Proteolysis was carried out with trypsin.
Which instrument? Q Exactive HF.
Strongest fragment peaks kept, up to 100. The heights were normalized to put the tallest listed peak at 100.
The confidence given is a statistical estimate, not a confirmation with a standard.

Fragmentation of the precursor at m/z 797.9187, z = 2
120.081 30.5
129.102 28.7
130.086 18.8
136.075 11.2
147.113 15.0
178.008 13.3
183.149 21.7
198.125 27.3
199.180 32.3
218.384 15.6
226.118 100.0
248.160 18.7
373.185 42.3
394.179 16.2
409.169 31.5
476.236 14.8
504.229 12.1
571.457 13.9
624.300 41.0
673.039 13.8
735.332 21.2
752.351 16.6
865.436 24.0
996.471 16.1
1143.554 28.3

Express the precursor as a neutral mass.
Using (m/z − 1.00728) × 2, the mass is 1593.823 Da.

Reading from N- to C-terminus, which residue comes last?
Residue: lysine (K).

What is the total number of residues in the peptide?
Its length is 14 residues.

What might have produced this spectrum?
1. IIPQFMLQGGDFTK	almost certain

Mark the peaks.
* 147.113 = y1
* 248.160 = y2
* 624.300 = y6
* 752.351 = y7
* 865.436 = y8
* 996.471 = y9
* 1143.554 = y10
* 129.102 = y1-H2O
* 130.086 = y1-NH3
* 735.332 = y7-NH3
* 199.180 = a2
* 198.125 = internal PQ-CO
* 226.118 = internal PQ
* 373.185 = internal PQF
* 504.229 = internal PQFM
* 120.081 = immonium F

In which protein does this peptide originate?
Peptidyl-prolyl cis-trans isomerase (Aud_003052, A0A8E0QQ17, Aspergillus udagawae), residues 55 to 68; number of other genes with the same peptide: 3.